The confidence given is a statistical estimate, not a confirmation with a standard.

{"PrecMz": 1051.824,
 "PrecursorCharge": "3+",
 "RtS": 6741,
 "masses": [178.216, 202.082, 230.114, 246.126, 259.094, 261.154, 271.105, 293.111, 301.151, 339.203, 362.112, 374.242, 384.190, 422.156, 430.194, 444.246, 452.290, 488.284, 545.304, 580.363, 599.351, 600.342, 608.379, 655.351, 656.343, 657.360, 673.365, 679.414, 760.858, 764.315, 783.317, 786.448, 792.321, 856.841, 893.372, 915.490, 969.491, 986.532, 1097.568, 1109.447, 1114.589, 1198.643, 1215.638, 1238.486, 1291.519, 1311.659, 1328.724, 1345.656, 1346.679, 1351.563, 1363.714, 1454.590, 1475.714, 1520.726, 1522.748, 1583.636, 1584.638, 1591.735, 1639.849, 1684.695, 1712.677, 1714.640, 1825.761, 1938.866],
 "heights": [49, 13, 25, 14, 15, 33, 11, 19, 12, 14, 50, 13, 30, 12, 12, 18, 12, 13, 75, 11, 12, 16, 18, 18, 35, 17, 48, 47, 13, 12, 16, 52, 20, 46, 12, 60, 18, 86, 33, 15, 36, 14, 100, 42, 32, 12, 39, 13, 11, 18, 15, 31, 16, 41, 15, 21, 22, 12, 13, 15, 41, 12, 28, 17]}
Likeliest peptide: NSC(cam)ISEEERDAYEELLTQAEIQGNINK, probability 0.99
Modifications: carbamidomethylation on C3 | Elemental formula: C130H209N37O52S | Intensity explained: 62% | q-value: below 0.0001 | Source protein: Ras GTPase-activating-like protein IQGAP2 (IQGAP2, Q13576) | Protein's organism: Homo sapiens | Measured neutral mass: 3152.450 Da | Residues the ladder does not order: N1-S2, I4-A11, N26-K27
Fragment annotation: y2 (261.15) | y3 (374.24) | y4 (488.28) | y5 (545.30) | y6 (673.37) | y7 (786.45) | y8 (915.49) | y9 (986.53) | y10 (1114.59) | y11 (1215.64) | y12 (1328.72) | b2 (202.08) | b3 (362.11) | b11 (1291.52) | b12 (1454.59) | b13 (1583.64) | b13++ (792.32) | b14 (1712.68) | b14++ (856.84) | b15 (1825.76) | b16 (1938.87) | y6-NH3 (656.34) | y10-NH3 (1097.57) | b13-H2O++ (783.32) | int(TQ) (230.11) | int(EE) (259.09) | int(TQA) (301.15) | int(YEE) (422.16) | int(TQAE) (430.19) | b13 iso1 (1584.64)

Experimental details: The sample was sourced from Homo sapiens. Sample details: material: retinal pigment epithelium, organelle-enriched fraction; clinical group: early AMD (Minnesota Grading System stage 2). The peptides result from digestion with trypsin. Data acquired on Orbitrap Fusion Lumos.